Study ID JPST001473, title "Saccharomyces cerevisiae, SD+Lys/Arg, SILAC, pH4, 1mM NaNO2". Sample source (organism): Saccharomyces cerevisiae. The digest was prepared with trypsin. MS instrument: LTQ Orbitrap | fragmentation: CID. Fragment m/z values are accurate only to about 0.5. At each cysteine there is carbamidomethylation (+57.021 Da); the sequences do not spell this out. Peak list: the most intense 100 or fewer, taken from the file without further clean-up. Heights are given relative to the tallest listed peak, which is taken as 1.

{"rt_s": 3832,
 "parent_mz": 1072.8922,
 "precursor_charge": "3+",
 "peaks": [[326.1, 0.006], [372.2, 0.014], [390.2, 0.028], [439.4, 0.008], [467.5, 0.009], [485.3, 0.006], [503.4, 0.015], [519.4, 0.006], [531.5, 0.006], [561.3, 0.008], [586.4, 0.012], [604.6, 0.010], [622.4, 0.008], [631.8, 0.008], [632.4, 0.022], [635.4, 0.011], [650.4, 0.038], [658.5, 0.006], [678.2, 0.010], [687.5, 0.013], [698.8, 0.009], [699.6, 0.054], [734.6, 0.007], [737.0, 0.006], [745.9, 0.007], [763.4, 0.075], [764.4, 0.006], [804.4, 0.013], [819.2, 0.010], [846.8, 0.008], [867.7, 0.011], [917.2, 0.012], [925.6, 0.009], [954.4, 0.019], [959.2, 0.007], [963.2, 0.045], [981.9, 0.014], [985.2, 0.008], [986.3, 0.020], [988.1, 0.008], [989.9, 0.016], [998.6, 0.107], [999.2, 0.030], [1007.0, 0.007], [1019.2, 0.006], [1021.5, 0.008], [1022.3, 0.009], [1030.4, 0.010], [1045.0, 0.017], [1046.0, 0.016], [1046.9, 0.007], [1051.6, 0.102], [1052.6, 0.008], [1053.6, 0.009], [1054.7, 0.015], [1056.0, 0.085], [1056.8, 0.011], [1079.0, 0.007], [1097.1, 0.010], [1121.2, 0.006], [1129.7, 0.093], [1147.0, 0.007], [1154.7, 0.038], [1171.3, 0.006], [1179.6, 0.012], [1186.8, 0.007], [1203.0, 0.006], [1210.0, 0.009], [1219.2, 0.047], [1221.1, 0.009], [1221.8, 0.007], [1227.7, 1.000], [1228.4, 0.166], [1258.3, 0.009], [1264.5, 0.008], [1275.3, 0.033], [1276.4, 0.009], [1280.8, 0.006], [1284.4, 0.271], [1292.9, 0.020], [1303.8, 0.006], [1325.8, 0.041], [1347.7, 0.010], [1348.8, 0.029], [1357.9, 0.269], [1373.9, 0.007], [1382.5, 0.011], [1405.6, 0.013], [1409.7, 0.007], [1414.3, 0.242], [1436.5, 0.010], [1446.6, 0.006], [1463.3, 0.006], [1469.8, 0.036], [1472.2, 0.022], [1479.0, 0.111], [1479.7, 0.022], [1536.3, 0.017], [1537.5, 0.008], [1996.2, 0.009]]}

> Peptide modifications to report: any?
Yes (oxidation on M1 and oxidation on M5).

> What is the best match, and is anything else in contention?
M[Oxidation]IEIM[Oxidation]LPVFDAPQNLVEQAKLTAATNAKQ
Reliability: almost certain, 99%

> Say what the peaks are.
y6 at 632.4, y18 2+ at 963.2, y19 2+ at 998.6, y20 2+ at 1056.0, y21 2+ at 1129.7, y23 2+ at 1227.7, y25 2+ at 1357.9, y26 2+ at 1414.3, y27 2+ at 1479.0, b3 at 390.2, b5 at 650.4, b6 at 763.4, b27 2+ at 1472.2, y24-H2O 2+ at 1275.3, y25-H2O 2+ at 1348.8, y27-H2O 2+ at 1469.8, y24 2+ or b23-H2O 2+ at 1284.4, b6 iso1 at 764.4

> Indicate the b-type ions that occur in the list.
b3, b5, b6 and b27.